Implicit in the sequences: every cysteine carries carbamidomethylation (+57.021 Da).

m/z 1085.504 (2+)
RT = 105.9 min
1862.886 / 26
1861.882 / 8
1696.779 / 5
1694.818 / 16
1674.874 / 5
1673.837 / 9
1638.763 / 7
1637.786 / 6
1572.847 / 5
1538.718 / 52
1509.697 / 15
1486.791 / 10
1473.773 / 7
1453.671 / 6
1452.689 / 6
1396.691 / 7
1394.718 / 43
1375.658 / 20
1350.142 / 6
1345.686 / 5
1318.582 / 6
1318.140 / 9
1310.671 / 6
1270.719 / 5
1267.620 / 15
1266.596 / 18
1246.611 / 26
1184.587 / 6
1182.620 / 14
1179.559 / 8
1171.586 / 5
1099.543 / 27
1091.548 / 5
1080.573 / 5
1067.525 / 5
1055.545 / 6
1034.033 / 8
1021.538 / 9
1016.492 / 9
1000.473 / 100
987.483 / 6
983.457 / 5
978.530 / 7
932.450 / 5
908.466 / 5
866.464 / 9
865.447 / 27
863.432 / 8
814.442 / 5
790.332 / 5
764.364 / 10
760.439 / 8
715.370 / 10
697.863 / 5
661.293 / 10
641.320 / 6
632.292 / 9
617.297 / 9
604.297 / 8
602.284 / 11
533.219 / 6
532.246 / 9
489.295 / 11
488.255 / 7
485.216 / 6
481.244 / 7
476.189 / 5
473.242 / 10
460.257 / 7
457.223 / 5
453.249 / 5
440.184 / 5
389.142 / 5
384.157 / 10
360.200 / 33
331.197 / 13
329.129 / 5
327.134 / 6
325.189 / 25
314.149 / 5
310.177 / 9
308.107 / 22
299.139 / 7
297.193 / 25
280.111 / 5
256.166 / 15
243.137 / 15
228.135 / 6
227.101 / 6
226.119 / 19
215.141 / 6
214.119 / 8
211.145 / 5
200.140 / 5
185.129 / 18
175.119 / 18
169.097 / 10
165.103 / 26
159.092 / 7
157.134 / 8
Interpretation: FCPAGVYEFVPLEEGDGQR
Confidence in the match: 99%
Mods: only the fixed ones | Explained intensity: 43% | Observed mass: 2168.993 Da
Assigned peaks: y9 = 1000.473, y13 = 1538.718, y3 = 360.200, y10 = 1099.543, y11 = 1246.611, y17 = 1862.886, int. PAGV = 325.189, b2 = 308.107, y12 = 1375.658, int. PAG = 226.119, y1 = 175.119, y15 = 1694.818, y6 = 661.293, int. EFVP = 473.242, int. PAGVYE = 617.297, y5 = 532.246, b6 = 632.292, a6 = 604.297, b14 = 1638.763, int. PAGVY = 488.255, b5 = 533.219, int. AGV = 228.135, y14 = 1637.786, int. CPA = 329.129, a2 = 280.111, y7 = 790.332, int. YEF = 440.184

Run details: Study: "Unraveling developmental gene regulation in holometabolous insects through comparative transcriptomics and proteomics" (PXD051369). Sample: Bombyx mori. The sample: material: whole animal; time: pupa, day 3 post-pupation; stage: pupa. The digesting enzyme was trypsin. The fragmentation method was HCD, and the measurements were made on Orbitrap Exploris 480.